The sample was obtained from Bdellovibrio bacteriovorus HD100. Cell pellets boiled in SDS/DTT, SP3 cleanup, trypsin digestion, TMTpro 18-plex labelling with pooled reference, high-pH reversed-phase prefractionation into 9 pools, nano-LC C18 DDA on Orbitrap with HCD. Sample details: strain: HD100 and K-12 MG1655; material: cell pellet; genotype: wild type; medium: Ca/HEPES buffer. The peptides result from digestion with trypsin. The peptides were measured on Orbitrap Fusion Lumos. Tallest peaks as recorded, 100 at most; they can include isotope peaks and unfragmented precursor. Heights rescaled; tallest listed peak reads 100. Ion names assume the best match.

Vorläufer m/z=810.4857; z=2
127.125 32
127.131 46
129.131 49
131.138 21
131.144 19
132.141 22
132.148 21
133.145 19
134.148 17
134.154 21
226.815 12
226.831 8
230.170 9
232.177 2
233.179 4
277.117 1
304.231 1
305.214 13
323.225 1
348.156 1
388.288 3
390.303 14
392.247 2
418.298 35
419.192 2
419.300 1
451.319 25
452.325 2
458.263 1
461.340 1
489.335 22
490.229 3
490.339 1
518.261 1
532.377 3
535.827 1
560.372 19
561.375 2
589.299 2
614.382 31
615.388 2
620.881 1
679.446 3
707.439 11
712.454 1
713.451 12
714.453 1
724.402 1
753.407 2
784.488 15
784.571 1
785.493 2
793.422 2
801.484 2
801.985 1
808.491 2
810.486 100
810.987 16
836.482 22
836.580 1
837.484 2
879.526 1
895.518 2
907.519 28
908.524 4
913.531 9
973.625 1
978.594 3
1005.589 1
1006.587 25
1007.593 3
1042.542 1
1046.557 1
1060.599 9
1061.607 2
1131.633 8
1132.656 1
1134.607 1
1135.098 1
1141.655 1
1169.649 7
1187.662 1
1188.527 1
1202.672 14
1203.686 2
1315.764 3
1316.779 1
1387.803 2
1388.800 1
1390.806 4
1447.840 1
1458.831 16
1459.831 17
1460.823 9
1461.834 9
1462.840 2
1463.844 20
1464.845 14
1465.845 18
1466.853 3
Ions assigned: 451.319 y1, 614.382 y2, 713.451 y3, 784.488 y4, 913.531 y5, 1060.599 y6, 1131.633 y7, 1202.672 y8, 418.298 b1, 489.335 b2, 560.372 b3, 707.439 b4, 836.482 b5, 907.519 b6, 1006.587 b7, 1169.649 b8, 895.518 y5-H2O, 390.303 a1, 461.340 a2, 532.377 a3, 679.446 a4, 808.491 a5, 879.526 a6, 978.594 a7, 1141.655 a8, 801.484 parent-H2O 2+, 810.486 parent 2+, 277.117 int. FE, 348.156 int. AFE, 419.192 int. AAFE, 305.214 cleaved tag, 127.125 reporter, 127.131 reporter, 129.131 reporter, 131.138 reporter, 131.144 reporter, 132.141 reporter, 132.148 reporter, 133.145 reporter, 134.148 reporter, 134.154 reporter, 419.300 b1 M+1, 452.325 y1 M+1, 490.339 b2 M+1, 561.375 b3 M+1, 615.388 y2 M+1, 714.453 y3 M+1, 785.493 y4 M+1, 801.985 parent-H2O 2+ M+1, 810.987 parent 2+ M+1, 837.484 b5 M+1, 908.524 b6 M+1, 1007.593 b7 M+1, 1061.607 y6 M+1, 1203.686 y8 M+1
Rank 1: [TMTpro]-IAAFEAVYK[TMTpro] (99%)
Mods: a TMTpro tag on the N-terminus and a TMTpro tag on K9
Molecular formula: C65[13C]14H124N12[15N]4O19
Monoisotopic mass: 1618.9580 Da
Bond coverage: 8 of 8
Source protein: Putative methyl accepting chemotaxis protein (Bd1340, Q6MNB9)
Stretches of unproven order: none